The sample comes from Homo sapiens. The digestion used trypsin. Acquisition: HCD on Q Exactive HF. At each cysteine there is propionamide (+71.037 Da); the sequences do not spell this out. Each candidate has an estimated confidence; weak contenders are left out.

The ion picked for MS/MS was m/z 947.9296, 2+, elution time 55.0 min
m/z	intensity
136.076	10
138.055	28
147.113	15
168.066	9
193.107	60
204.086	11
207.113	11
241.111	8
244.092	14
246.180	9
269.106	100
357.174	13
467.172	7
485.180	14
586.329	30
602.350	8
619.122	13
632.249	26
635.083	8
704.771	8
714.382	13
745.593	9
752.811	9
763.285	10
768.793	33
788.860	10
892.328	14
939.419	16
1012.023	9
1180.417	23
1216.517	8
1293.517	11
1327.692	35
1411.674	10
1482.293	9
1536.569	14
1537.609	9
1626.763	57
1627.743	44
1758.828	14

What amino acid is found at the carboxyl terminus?
K (lysine).

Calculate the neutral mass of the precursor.
The value is 1893.845 Da, the product of (m/z − 1.00728) and 2.

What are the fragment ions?
mz,ion
147.113,y1 +K
246.180,y2 +V
602.350,y5 +NEL
1626.763,y13
269.106,b2 +HM
485.180,b4 +SE
632.249,b5 +F
763.285,b6 +M
892.328,b7 +E
1180.417,b9 +CN
1293.517,b10 +L
1536.569,b12 +NE
768.793,b12++
467.172,b4-H2O
241.111,a2
939.419,parent-NH3++
244.092,int(NE)
357.174,int(LNE)

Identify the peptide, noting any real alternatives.
#1 HMSEFMECNLNELVK (near certain, 99%)

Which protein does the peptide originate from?
Proteasome subunit alpha type-1 (PSMA1, P25786), residues 175 to 189.

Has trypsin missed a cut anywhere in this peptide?
Missed cleavages: none.